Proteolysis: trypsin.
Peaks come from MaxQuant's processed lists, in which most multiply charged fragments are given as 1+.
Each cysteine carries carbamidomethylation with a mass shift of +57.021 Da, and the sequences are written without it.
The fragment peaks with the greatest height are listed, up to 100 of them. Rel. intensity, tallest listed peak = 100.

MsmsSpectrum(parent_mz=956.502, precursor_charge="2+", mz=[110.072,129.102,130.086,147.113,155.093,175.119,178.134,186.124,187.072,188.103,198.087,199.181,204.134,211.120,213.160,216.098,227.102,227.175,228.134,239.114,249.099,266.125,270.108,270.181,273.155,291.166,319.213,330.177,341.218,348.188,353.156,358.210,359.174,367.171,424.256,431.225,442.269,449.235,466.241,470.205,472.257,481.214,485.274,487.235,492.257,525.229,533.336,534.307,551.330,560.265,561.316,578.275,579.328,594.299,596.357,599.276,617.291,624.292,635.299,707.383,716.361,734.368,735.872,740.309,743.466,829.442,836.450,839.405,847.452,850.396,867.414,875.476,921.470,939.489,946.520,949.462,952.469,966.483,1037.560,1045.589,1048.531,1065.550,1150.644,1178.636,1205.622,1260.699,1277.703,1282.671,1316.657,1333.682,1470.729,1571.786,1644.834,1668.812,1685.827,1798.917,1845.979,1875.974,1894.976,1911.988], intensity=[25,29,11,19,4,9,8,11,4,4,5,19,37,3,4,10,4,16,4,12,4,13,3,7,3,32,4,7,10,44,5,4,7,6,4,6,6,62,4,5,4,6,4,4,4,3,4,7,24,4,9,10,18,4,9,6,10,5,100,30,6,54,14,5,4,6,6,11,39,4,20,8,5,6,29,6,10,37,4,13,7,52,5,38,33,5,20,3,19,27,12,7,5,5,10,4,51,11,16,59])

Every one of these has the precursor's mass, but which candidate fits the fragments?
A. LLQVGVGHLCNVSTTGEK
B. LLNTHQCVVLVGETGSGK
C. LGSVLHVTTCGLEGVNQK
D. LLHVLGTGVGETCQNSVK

Option B. Ion matches (b and y): 4 for A, 28 for B, 2 for C and 4 for D.

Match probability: 0.99
Assigned peaks: 147.113 is y1, 204.134 is y2, 291.166 is y3, 348.188 is y4, 449.235 is y5, 578.275 is y6, 635.299 is y7, 734.368 is y8, 847.452 is y9, 946.520 is y10, 1045.589 is y11, 1205.622 is y12, 1333.682 is y13, 1470.729 is y14, 735.872 is y14^2, 1571.786 is y15, 1685.827 is y16, 1798.917 is y17, 227.175 is b2, 341.218 is b3, 442.269 is b4, 579.328 is b5, 707.383 is b6, 867.414 is b7, 966.483 is b8, 1065.550 is b9, 1178.636 is b10, 1277.703 is b11, 129.102 is y1-H2O, 130.086 is y1-NH3, 186.124 is y2-H2O, 273.155 is y3-H2O, 330.177 is y4-H2O, 431.225 is y5-H2O, 560.265 is y6-H2O, 617.291 is y7-H2O, 716.361 is y8-H2O, 829.442 is y9-H2O, 1316.657 is y13-NH3, 1668.812 is y16-NH3, 424.256 is b4-H2O, 561.316 is b5-H2O, 850.396 is b7-NH3, 949.462 is b8-NH3, 1048.531 is b9-NH3, 199.181 is a2, 551.330 is a5, 1037.560 is a9, 1150.644 is a10, 1911.988 is p, 187.072 is internal-GE, 188.103 is internal-NT-CO, 198.087 is internal-NT-H2O, 211.120 is internal-TH-CO, 213.160 is internal-VL, 216.098 is internal-NT, 228.134 is internal-LN, 239.114 is internal-TH, 266.125 is internal-HQ, 270.181 is internal-LVG, 353.156 is internal-NTH, 359.174 is internal-CVV, 367.171 is internal-THQ, 466.241 is internal-LNTH, 472.257 is internal-CVVL, 481.214 is internal-NTHQ, 487.235 is internal-QCVV, 110.072 is Imm-H